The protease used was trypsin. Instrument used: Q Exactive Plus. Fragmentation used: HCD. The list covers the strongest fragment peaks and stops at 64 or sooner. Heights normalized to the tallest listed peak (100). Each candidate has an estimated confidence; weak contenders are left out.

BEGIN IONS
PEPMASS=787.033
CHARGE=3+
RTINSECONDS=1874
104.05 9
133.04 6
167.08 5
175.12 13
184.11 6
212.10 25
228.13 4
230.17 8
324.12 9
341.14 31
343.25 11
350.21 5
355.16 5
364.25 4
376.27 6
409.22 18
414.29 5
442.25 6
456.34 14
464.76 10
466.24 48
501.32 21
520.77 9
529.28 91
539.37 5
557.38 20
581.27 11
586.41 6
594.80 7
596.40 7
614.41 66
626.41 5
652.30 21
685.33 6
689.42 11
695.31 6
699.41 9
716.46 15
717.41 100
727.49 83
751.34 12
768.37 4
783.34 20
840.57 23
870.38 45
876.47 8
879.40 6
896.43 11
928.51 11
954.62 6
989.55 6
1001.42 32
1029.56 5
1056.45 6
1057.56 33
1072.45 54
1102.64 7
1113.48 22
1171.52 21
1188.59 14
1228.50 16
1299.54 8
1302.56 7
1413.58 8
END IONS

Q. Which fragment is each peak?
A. 104.05 imm M, 133.04 imm C(cam), 175.12 y1, 184.11 int(PN-CO), 212.10 int(PN), 230.17 whole tag, 341.14 int(PNE), 343.25 b1, 409.22 y3, 456.34 b2, 466.24 y4, 539.37 b3-H2O, 557.38 b3, 581.27 y5, 652.30 y6, 689.42 a4, 699.41 b4-H2O, 717.41 b4, 783.34 y7, 870.38 y8, 928.51 b6, 1001.42 y9, 1029.56 a7, 1057.56 b7, 1072.45 y10, 1171.52 y11, 1188.59 b8, 1302.56 y12, 1413.58 y13-H2O

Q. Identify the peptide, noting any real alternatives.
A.
1) (tmt)-IITC(cam)PNEMVAMSMADGYAR (0.90)

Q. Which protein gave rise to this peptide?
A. Putative thiamin pyrophosphate binding protein (CTHT_0021400, G0S3I7, Chaetomium thermophilum), residues 159 to 177.

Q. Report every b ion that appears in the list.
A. b1, b2, b3, b4, b6, b7 and b8.

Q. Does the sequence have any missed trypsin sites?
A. There are none.